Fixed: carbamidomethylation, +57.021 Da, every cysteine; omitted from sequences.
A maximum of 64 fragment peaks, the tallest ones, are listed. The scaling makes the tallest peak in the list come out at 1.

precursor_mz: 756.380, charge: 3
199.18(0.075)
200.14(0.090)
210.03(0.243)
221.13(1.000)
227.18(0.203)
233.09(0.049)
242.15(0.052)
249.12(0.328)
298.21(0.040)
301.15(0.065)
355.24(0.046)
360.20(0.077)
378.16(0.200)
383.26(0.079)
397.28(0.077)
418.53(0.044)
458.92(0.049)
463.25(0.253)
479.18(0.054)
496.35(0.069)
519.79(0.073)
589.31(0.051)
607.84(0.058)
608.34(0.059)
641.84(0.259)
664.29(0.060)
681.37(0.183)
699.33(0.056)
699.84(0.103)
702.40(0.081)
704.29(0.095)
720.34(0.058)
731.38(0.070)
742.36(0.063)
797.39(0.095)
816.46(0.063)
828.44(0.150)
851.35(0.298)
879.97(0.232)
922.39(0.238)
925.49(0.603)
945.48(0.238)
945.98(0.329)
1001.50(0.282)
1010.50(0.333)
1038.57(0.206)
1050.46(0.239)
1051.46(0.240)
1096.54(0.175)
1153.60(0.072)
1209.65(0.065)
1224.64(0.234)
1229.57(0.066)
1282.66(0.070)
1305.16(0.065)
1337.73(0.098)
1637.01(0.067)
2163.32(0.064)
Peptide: TFEMGLNHIADLPFSQYRK
Assignment confidence: 99%
Chemical formula: C103H155N27O29S
Monoisotopic mass: 2266.1205 Da
Matched intensity: 54%
Backbone bonds with an ion: 10 of 18
Neutral mass: 2266.118 Da
Interpreted peaks: 681.37 y5+, 828.44 y6+, 925.49 y7+, 463.25 y7++, 1038.57 y8+, 519.79 y8++, 1153.60 y9+, 1224.64 y10+, 1337.73 y11+, 879.97 y15++, 945.48 y16++, 249.12 b2+, 378.16 b3+, 1229.57 b11+, 720.34 b13++, 1001.50 y17-NH3++, 1096.54 b10-H2O+, 221.13 a2+, 945.98 y16++ iso1

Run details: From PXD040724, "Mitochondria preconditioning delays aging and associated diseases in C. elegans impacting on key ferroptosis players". The biological source of the sample is Caenorhabditis elegans. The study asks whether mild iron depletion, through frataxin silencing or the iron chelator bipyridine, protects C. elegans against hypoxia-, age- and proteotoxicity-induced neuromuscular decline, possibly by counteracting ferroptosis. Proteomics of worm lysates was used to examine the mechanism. The protease here was trypsin. Measured on Q Exactive.